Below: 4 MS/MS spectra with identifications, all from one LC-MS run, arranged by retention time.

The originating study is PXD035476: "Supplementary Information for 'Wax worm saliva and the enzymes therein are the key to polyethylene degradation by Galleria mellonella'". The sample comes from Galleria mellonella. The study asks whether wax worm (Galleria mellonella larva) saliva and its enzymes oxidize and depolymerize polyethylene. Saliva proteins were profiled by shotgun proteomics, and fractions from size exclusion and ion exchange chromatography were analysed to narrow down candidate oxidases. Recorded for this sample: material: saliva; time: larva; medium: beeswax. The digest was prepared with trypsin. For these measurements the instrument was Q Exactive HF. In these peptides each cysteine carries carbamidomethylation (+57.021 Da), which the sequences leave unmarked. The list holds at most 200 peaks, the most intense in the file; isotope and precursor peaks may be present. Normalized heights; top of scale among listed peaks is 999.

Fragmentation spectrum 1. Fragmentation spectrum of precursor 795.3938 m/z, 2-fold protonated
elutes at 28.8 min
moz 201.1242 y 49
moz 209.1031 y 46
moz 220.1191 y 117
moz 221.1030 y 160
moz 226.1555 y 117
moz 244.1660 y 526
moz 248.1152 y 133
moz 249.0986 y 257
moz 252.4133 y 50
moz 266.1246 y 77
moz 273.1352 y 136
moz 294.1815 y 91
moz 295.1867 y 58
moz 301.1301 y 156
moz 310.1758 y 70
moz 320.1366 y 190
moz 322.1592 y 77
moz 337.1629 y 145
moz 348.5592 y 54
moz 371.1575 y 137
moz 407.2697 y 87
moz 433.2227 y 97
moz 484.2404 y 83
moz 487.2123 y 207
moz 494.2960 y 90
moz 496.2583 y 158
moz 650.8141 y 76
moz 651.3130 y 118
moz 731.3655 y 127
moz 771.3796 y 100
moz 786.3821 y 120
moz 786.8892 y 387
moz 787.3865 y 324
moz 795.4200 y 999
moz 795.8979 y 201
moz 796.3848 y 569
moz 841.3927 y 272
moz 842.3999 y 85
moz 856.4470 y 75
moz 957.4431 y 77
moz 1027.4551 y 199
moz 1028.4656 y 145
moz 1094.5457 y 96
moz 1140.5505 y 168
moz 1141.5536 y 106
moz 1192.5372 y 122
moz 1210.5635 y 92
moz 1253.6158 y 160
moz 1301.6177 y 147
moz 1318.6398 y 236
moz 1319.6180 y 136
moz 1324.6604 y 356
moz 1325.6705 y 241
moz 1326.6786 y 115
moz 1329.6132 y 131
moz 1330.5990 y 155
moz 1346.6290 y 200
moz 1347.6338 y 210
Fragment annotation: 244.17 = y2 +PK, 1027.46 = y9, 1140.55 = y10 +I, 1253.62 = y11 +L, 1324.66 = y12 +A, 731.37 = y13(2+) +H, 266.12 = b2 +QH, 337.16 = b3 +A, 771.38 = b7, 1346.63 = b12, 226.16 = y2-H2O, 248.12 = b2-H2O, 249.10 = b2-NH3, 320.14 = b3-NH3, 433.22 = b4-NH3, 957.44 = b9-H2O, 1192.54 = b11-NH3, 1329.61 = b12-NH3, 1318.64 = a12, 786.38 = prec-H2O(2+), 786.89 = prec-NH3(2+), 209.10 = HA internal, 787.39 = prec-NH3(2+) iso1, 1028.47 = y9 iso1, 1141.55 = y10 iso1, 1325.67 = y12 iso1, 1326.68 = y12 iso2, 1347.63 = b12 iso1
Suggested sequence: QHALIADFGFSHPK, carrying a sodium ion in place of a proton (+21.982 Da) at an undetermined site - probable, 90%

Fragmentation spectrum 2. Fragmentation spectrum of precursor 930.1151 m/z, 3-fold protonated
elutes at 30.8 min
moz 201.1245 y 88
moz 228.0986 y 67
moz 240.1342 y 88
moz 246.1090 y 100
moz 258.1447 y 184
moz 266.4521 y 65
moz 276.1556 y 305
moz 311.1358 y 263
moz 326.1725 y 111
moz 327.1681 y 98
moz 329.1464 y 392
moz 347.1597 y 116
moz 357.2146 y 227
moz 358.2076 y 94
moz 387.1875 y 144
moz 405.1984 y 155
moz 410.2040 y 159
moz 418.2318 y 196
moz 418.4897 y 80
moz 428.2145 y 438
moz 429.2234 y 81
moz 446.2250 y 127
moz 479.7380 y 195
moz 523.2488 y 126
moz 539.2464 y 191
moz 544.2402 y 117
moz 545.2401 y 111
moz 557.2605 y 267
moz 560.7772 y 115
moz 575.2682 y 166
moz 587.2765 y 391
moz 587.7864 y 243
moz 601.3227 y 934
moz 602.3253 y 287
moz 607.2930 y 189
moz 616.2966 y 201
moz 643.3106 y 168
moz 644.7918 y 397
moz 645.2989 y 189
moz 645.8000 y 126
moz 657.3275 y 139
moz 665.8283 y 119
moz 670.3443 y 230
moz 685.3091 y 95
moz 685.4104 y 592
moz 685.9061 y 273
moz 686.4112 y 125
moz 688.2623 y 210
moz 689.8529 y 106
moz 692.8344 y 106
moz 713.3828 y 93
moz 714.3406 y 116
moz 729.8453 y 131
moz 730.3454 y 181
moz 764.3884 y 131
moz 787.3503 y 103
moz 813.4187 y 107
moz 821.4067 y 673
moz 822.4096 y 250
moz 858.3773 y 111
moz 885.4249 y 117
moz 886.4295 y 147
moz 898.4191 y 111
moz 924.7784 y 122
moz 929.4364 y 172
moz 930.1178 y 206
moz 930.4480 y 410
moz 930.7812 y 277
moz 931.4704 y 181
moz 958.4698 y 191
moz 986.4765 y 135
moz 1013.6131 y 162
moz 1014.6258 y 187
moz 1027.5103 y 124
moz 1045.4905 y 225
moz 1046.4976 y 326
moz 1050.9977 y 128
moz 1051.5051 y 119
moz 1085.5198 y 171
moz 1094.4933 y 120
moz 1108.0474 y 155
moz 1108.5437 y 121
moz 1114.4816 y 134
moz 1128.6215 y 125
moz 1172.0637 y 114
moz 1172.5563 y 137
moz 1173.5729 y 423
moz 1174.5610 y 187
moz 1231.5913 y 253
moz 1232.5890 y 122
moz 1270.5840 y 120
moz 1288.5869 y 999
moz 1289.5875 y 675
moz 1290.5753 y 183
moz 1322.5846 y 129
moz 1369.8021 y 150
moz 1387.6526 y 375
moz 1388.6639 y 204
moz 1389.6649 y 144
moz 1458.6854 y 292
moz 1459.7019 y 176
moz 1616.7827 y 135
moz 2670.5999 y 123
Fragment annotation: 276.16 = y2 +EK, 405.20 = y3 +E, 601.32 = y5 +PV, 764.39 = y6 +Y, 821.41 = y7 +G, 958.47 = y8 +H, 479.74 = y8(2+), 1045.49 = y9 +S, 523.25 = y9(2+), 1173.57 = y11 +GA, 587.28 = y11(2+), 1288.59 = y12 +N[+0.9840], 644.79 = y12(2+), 1387.65 = y13 +V, 1458.69 = y14 +A, 729.85 = y14(2+), 1051.00 = y20(2+), 1172.06 = y22(2+) +EL, 246.11 = b3 +SGT, 347.16 = b4 +T, 446.23 = b5 +V, 575.27 = b6 +E, 1046.50 = b10, 1231.59 = b12 +GQ, 616.30 = b12(2+), 665.83 = b13(2+) +V, 1094.49 = b22(2+), 258.14 = y2-H2O, 387.19 = y3-H2O, 1270.58 = y12-H2O, 685.31 = y13-H2O(2+), 228.10 = b3-H2O, 329.15 = b4-H2O, 428.21 = b5-H2O, 557.26 = b6-H2O, 670.34 = b7-H2O, 1085.52 = b11-H2O, 607.29 = b12-H2O(2+), 657.33 = b13-NH3(2+), 692.83 = b14-NH3(2+), 418.23 = a5, 930.12 = prec(3+), 201.12 = TV internal, 326.17 = PVE internal, 357.21 = LKD internal, 602.33 = y5 iso1, 645.30 = y12(2+) iso1, 645.80 = y12(2+) iso2, 730.35 = y14(2+) iso1, 822.41 = y7 iso1, 930.45 = prec(3+) iso1, 930.78 = prec(3+) iso2, 1051.51 = y20(2+) iso1, 1172.56 = y22(2+) iso1, 1232.59 = b12 iso1, 1289.59 = y12 iso1, 1388.66 = y13 iso1, 1389.66 = y13 iso2
Suggested sequence: SGTTVELKDN[+0.9840]GQVAVN[+0.9840]GASHGYPVEEK - probable, 95%
Modified residues: deamidation on N10 and deamidation on N16; Formula: C118H186N32O46; Protein's organism: Galleria mellonella

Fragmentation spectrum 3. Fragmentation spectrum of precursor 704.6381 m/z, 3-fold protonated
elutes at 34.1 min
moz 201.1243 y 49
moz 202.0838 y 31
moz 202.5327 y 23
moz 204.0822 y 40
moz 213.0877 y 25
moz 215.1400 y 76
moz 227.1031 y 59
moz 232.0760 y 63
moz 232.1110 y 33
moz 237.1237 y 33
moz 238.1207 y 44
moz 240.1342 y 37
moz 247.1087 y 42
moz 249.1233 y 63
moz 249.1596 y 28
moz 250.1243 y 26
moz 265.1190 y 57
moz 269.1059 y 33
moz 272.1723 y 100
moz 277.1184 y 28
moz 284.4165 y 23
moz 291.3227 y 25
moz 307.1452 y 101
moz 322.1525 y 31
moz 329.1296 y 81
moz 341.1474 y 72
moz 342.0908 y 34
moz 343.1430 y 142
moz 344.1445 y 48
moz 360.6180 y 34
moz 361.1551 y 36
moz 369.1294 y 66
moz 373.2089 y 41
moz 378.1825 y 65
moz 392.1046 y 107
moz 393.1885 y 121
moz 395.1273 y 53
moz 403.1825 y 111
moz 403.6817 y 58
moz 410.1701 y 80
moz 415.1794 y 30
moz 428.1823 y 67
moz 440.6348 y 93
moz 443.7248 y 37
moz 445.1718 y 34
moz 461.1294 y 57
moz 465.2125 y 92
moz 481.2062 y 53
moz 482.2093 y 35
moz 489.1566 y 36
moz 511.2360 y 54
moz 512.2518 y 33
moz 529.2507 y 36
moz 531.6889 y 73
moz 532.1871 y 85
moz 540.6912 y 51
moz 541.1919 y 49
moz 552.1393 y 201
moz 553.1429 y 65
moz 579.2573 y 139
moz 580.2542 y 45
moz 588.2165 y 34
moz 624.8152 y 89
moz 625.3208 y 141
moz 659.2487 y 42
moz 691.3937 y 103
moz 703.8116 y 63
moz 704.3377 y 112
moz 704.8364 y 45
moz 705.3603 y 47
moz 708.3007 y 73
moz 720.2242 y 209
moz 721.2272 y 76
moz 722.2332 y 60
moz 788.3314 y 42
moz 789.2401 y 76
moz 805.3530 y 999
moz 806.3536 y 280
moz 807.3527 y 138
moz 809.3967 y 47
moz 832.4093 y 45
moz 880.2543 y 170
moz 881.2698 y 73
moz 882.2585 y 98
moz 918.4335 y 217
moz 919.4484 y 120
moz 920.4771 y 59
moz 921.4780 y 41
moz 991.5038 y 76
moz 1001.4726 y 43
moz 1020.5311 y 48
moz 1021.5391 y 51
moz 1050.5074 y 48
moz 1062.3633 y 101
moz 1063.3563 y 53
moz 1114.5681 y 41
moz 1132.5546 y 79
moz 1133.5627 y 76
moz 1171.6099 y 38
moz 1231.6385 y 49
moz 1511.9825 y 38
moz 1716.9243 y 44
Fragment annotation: 307.15 = y2 +CK, 378.18 = y3 +A, 465.21 = y4 +S, 579.26 = y5 +N, 708.30 = y6 +E, 805.35 = y7 +P, 403.18 = y7(2+), 918.43 = y8 +L, 1132.55 = y10 +TL, 1231.64 = y11 +V, 232.08 = b2 +CA, 392.10 = b3 +C, 552.14 = b4 +C, 720.22 = b6 +PA, 880.25 = b7 +C, 361.16 = y3-NH3, 788.33 = y7-NH3, 1114.57 = y10-H2O, 1062.36 = b9-H2O, 204.08 = a2, 201.12 = VT internal, 202.08 = NS internal, 215.14 = TL internal, 227.10 = PE internal, 329.13 = CPA internal, 341.15 = PEN internal, 428.18 = PENS internal, 489.16 = ACCP internal, 659.25 = PENSAC internal, 403.68 = y7(2+) iso1, 553.14 = b4 iso1, 721.23 = b6 iso1, 722.23 = b6 iso2, 806.35 = y7 iso1, 807.35 = y7 iso2, 1133.56 = y10 iso1
Suggested sequence: CACCPACVTLLPENSACK picked at isotope +1 - secure, 99%
Modified residues: only the fixed ones; Formula: C83H139N25O29S5; Protein's organism: Galleria mellonella

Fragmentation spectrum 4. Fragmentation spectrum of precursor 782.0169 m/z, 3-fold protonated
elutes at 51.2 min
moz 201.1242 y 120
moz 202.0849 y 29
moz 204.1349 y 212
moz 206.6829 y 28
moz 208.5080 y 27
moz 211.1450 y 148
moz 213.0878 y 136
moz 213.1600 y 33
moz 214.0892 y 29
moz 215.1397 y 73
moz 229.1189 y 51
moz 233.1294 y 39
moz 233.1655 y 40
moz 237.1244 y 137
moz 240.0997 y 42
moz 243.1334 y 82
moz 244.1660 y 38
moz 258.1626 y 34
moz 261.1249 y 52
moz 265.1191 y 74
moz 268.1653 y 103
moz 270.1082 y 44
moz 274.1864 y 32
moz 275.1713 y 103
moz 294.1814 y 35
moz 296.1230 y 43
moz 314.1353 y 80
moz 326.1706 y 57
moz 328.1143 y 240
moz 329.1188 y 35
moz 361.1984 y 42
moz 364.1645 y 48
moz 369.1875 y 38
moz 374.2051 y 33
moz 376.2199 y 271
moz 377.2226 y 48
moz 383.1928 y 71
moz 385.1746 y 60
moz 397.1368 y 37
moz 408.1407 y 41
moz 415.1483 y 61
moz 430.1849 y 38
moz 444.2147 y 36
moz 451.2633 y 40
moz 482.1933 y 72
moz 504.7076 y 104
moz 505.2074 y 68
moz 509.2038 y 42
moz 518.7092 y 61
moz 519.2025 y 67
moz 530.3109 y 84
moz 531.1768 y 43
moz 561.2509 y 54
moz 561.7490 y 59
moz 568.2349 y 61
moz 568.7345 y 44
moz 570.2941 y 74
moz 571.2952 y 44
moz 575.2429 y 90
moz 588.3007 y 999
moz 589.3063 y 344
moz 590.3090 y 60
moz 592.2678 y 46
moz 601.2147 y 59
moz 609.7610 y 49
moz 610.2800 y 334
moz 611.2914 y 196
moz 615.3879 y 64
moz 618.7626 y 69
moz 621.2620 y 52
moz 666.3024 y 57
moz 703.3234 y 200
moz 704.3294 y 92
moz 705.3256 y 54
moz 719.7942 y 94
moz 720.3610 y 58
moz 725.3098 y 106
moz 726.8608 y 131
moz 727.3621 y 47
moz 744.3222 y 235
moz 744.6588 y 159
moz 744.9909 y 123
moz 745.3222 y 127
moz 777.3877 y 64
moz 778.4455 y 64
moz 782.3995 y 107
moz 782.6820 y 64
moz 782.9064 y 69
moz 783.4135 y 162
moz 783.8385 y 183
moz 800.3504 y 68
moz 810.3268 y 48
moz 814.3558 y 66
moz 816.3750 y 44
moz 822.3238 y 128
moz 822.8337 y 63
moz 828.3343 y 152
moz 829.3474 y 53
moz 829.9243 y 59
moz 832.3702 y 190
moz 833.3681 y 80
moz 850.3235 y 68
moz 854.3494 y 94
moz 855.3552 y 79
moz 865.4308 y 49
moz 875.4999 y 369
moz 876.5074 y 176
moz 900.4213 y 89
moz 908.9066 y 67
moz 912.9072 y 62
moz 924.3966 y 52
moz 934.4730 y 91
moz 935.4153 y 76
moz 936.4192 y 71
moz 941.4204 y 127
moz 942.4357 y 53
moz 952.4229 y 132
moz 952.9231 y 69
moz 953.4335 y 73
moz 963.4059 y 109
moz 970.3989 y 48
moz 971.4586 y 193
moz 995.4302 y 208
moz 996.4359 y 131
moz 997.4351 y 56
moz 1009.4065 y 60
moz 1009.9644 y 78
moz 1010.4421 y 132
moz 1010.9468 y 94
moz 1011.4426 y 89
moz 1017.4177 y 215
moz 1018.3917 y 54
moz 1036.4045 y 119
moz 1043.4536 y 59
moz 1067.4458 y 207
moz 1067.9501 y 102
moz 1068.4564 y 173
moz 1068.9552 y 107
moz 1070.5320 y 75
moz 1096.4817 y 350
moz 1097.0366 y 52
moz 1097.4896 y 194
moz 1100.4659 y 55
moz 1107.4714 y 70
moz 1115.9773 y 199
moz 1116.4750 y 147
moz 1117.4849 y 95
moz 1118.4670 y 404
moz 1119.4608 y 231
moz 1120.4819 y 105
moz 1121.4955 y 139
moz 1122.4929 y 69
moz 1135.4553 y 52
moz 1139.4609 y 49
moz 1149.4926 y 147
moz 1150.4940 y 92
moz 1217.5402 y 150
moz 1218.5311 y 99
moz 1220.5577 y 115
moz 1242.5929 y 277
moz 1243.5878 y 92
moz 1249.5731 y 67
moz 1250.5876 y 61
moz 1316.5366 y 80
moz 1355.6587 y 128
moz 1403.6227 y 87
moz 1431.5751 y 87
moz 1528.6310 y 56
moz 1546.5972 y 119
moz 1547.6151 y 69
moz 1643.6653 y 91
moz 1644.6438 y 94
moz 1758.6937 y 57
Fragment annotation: 204.13 = y2 +GK, 275.17 = y3 +A, 376.22 = y4 +T, 588.30 = y6 +PD, 703.32 = y7 +D, 854.35 = y8 +E[+21.9819], 1017.42 = y9 +Y, 509.20 = y9(2+), 1118.47 = y10 +T, 1217.54 = y11 +V, 1403.62 = y12 +W, 908.91 = y17(2+), 952.42 = y18(2+) +S, 1067.45 = y20(2+) +DD, 1115.98 = y21(2+) +P, 744.32 = y21(3+), 211.15 = b2 +LP, 326.17 = b3 +D, 828.33 = b9, 941.42 = b10 +L, 237.12 = y5-H2O(2+), 570.29 = y6-H2O, 1100.47 = y10-H2O, 1107.47 = y21-NH3(2+), 810.33 = b9-H2O, 800.35 = a9, 296.12 = PDT-H2O internal, 314.14 = PDT internal, 328.11 = PDD internal, 385.17 = PDTA internal, 415.15 = PDDS internal, 601.21 = PDDSGE internal, 329.12 = PDD internal iso1, 377.22 = y4 iso1, 571.30 = y6-H2O iso1, 589.31 = y6 iso1, 590.31 = y6 iso2, 704.33 = y7 iso1, 744.66 = y21(3+) iso1, 744.99 = y21(3+) iso2, 745.32 = y21(3+) iso3, 855.36 = y8 iso1, 952.92 = y18(2+) iso1, 1067.95 = y20(2+) iso1, 1068.46 = y20(2+) iso2, 1068.96 = y20(2+) iso3, 1116.48 = y21(2+) iso1, 1119.46 = y10 iso1
Suggested sequence: LPDDSGEGGLWVTYEDPDTAGK with a sodium ion in place of a proton (+21.982 Da); the site is not settled - probable, 90%